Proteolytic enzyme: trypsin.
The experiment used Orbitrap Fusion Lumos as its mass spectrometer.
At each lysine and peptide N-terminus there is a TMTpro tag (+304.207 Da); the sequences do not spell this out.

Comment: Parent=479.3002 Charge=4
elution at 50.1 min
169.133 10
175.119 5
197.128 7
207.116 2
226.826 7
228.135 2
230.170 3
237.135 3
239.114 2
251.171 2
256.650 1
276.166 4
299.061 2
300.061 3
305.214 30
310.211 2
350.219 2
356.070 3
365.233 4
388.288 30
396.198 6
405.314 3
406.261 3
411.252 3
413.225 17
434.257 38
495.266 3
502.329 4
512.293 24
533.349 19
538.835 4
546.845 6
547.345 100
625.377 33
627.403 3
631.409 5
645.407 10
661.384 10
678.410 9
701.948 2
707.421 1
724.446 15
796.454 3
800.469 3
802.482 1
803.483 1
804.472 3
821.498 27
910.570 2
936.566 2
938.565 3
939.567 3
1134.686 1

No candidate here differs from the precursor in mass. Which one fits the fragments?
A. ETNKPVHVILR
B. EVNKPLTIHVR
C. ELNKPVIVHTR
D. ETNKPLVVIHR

C = ELNKPVIVHTR.

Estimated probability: 0.99
Assignments:
547.345 b2
434.257 b1
625.377 y5
305.214 intact tag
821.498 y7
512.293 y4
413.225 y3
724.446 y6
645.407 b6++
661.384 b3
169.133 internal PV-CO
197.128 internal PV
396.198 y3-NH3
175.119 y1
276.166 y2
538.835 b4-NH3++
411.252 y7++
804.472 y7-NH3
406.261 a1
495.266 y4-NH3
627.403 y8++
237.135 internal VH
310.211 internal PVI
207.116 y3++
228.135 internal LN
701.948 b7++
350.219 internal IVH
239.114 internal HT
707.421 y6-NH3
256.650 y4++
803.483 y7-H2O